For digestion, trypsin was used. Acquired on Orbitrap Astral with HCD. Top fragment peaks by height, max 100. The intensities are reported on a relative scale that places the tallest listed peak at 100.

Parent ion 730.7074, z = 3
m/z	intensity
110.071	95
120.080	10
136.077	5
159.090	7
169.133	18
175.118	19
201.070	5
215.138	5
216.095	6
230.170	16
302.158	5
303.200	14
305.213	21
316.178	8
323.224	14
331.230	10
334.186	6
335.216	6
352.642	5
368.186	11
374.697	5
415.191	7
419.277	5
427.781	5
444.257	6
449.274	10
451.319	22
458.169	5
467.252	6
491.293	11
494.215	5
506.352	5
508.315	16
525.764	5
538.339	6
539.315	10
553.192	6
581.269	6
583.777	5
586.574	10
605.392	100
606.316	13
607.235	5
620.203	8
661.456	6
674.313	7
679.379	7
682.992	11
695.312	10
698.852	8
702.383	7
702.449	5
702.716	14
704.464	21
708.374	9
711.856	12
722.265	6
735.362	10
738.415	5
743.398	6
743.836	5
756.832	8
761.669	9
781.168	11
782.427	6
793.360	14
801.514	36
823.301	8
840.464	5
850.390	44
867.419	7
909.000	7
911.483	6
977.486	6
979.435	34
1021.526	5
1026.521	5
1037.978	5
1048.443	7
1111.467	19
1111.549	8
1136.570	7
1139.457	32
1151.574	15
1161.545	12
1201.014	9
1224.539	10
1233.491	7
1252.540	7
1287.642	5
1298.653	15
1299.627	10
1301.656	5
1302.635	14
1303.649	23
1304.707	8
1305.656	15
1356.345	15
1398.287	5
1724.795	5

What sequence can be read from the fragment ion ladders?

At charge 3+, a precursor m/z of 730.7074 gives a neutral mass of 2189.100 Da.

The y ladder begins at 19.018 (water plus a proton) and is read from the C-terminus:
y1 451.319: +432.301 = K(+304.21)
y3 605.392: +154.073 = perhaps G + P (order unknown)
y4 704.464: +99.072 = V
y5 801.514: +97.050 = P
Gap from the last y ion to MH+: 1388.59 = a gap of unknown composition

The b series goes from the N-terminus, and its starting value is a proton (1.007):
b1 491.293: +490.286 = W with the terminal +304.21
b2 606.316: +115.023 = D
b3 735.362: +129.046 = E
b4 850.390: +115.028 = D
b5 979.435: +129.045 = E
b6 1139.457: +160.022 = C(+57.02)
b7 1252.540: +113.083 = L/I

b 1252.540 plus y 801.514 differs from the neutral mass plus two protons by 137.06 = H

What the steps support is (tmtpro)-WDEDEC(cam)LHPV<154.073>K(tmtpro); they leave the rest open. I and L are not distinguished.

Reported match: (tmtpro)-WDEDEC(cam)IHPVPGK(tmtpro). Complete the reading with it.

- PG: calculated 154.074, observed 154.073
The whole peptide comes to 2189.107 Da, against 2189.100 measured.

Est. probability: 99%
Matched peaks:
605.39	y3
110.07	imm H
850.39	b4
801.51	y5
979.44	b5
1139.46	b6
451.32	y1
305.21	whole tag
704.46	y4
1111.47	a6
303.20	y3(2+)
793.36	b10(2+)
606.32	b2
491.29	b1
695.31	b8(2+)
735.36	b3
1252.54	b7
159.09	imm W
334.19	internal HPV
743.84	b9(2+)